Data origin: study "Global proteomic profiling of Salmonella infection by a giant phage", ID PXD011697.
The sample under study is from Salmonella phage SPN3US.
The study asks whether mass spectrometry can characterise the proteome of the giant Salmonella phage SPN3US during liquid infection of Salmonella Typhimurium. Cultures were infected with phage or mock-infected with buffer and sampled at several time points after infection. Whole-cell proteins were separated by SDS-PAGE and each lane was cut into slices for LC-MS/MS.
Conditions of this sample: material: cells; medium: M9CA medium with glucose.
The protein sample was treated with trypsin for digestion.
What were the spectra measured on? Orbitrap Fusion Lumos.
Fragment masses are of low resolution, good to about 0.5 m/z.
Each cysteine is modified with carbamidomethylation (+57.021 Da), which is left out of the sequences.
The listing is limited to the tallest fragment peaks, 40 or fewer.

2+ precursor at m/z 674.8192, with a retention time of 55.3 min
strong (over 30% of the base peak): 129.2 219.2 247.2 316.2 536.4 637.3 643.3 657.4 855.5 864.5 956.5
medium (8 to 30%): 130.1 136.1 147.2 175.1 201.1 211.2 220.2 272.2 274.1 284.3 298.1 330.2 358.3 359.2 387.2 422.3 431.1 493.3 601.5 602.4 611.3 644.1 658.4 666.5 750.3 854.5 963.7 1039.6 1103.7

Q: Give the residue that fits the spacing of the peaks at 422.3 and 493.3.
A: Measured gap 71.0 versus residue mass 71.0: a match to alanine (A).

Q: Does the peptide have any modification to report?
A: Yes, it is modified: oxidation on M1 and oxidation on M3.

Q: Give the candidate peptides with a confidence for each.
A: M[+15.9949]VM[+15.9949]TPYTAFQK - 99%

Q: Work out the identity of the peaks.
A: 129.2: y1-H2O+ | 136.1: immonium Y | 147.2: y1+ | 219.2: a2+ | 247.2: b2+ | 422.3: y3+ | 493.3: y4+ | 601.5: y10++ | 854.5: y7+

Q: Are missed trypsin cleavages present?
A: The peptide contains none.

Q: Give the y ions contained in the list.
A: y1, y3, y4, y7 and y10.

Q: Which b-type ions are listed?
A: b2.